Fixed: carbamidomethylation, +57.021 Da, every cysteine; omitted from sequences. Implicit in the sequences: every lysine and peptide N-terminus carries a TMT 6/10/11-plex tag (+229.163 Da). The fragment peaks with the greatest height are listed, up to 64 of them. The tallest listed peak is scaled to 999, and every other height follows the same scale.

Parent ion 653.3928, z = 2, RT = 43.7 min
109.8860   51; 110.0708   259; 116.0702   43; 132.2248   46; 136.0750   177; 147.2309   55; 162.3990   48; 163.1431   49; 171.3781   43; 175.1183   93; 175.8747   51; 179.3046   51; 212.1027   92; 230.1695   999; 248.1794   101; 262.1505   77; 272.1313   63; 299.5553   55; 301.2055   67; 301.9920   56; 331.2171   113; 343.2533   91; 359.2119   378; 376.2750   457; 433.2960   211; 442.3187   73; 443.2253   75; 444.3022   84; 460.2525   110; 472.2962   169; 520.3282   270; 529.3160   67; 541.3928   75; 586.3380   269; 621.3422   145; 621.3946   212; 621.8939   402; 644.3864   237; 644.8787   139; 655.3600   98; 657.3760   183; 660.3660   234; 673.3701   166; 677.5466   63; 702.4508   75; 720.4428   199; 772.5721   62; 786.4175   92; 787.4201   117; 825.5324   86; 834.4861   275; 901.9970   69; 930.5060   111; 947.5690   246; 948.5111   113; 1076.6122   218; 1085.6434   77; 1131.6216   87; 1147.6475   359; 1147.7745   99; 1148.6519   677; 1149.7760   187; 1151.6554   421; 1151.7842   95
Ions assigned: 376.2750 -> y1 +K, 433.2960 -> y2 +G, 520.3282 -> y3 +S, 720.4428 -> y5 +SL, 834.4861 -> y6 +N, 947.5690 -> y7 +I, 359.2119 -> b1 +E, 472.2962 -> b2 +I, 586.3380 -> b3 +N, 673.3701 -> b4 +S, 930.5060 -> b7 +LSG, 655.3600 -> b4-H2O, 331.2171 -> a1, 444.3022 -> a2, 644.3864 -> parent-H2O^2, 644.8787 -> parent-NH3^2, 230.1695 -> tag ion
Interpretation: EINSLSGK - near certain
Mods: only the fixed ones; Chemical formula: C51[13C]8H102N12[15N]2O18; Theoretical neutral mass: 1304.7706 Da; Observed mass: 1304.771 Da; Stretches of unproven order: none

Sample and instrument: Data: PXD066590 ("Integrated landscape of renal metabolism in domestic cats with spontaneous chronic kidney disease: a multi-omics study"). The analysed material came from Felis catus. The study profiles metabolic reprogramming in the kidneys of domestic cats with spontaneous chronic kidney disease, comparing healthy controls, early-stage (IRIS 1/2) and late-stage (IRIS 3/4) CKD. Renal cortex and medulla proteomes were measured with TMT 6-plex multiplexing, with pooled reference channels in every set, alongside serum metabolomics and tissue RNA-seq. The sample: material: kidney cortex. Protein digestion was performed with trypsin. Tandem mass spectra were obtained on Orbitrap Fusion Lumos.